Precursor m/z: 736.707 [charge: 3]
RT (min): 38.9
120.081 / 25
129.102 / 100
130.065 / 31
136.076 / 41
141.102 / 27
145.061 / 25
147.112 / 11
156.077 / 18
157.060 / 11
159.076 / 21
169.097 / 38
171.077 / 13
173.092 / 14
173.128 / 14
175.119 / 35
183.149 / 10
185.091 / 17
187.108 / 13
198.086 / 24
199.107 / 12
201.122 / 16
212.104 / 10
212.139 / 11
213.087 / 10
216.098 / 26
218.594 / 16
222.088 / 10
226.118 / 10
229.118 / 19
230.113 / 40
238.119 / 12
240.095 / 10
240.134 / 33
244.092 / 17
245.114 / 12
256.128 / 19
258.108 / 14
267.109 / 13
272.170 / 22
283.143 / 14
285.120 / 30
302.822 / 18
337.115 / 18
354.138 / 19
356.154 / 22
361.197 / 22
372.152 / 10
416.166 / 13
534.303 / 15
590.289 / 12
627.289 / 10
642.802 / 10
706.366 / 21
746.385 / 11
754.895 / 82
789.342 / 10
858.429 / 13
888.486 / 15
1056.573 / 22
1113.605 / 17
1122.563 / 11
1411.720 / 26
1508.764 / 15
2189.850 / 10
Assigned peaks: y1 175.119, y2 272.170, y4 534.303, y7 888.486, y9 1056.573, y10 1113.605, y13 1411.720, y13^2 706.366, y14 1508.764, y14^2 754.895, b2 145.061, b3 216.098, y14-NH3^2 746.385, b3-H2O 198.086, b4-H2O 285.120, b5-H2O 356.154, internal ASA-H2O 212.104, internal GPA 226.118, internal ASA 230.113, internal ASP-H2O 238.119, internal PAA 240.134, internal ASP 256.128, Imm-Y 136.076
Match: SGASASPAAPPSNGPAPEKYVPR
Estimated probability: 0.90
Modifications: none
Chemical formula: C96H150N28O32
Calculated monoisotopic mass: 2207.0971 Da
Intensity explained: 45%
Backbone bonds with an ion: 10 of 22
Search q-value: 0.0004
Protein: Eukaryotic translation initiation factor 3 subunit A (tif32, A1D4A7)
Protein positions: 998-1020
Precursor neutral mass: 2207.099 Da
Stretches of unproven order: S1-G2, S4-A9, P11-N13, P15-A16, P17-K19, Y20-V21

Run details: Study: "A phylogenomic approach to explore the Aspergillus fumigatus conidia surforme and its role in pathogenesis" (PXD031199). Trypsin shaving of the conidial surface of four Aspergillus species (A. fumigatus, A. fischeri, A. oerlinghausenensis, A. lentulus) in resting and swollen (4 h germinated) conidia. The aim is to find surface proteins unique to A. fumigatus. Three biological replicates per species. Conditions of this sample: material: conidial surface peptides (trypsin shaving); medium: potato dextrose agar. Digestion of the proteins employed trypsin. Analysis was carried out on Q Exactive HF.